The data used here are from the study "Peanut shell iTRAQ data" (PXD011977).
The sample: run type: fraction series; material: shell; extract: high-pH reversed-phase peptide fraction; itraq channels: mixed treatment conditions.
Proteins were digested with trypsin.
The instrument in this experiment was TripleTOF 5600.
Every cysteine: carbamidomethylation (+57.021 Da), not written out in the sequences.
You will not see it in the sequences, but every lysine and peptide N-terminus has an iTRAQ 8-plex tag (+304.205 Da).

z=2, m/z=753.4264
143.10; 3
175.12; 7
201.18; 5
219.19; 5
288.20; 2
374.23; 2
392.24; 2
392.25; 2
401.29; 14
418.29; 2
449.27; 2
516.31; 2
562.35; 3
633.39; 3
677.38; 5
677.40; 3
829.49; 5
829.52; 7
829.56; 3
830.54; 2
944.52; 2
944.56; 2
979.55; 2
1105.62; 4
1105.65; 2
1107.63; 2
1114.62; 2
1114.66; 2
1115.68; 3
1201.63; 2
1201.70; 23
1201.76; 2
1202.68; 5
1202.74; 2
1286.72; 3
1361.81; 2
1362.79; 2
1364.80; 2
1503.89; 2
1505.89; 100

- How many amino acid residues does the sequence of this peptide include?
  The peptide has 11 residues.

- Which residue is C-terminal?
  Arginine, i.e. R.

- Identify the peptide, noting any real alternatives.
  SGIDSLLDILR
Assignment confidence: 0.99

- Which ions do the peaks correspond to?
  y1 (175.12); y2 (288.20); b1 (392.25); y3 (401.29); b2 (449.27); y4 (516.31); b3 (562.35); b4 (677.38); y7 (829.52); y8 (944.56); b8 (1105.62); y10 (1114.66); p (1505.89)

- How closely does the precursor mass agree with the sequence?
  The error is -25.6 ppm relative to the theoretical m/z of 753.4457.

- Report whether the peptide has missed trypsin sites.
  No site was missed.

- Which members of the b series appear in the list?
  b1, b2, b3, b4 and b8.

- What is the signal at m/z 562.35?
  Assignment for m/z 562.35: b3, i.e. the first 3 residues (SGI), charge 1+.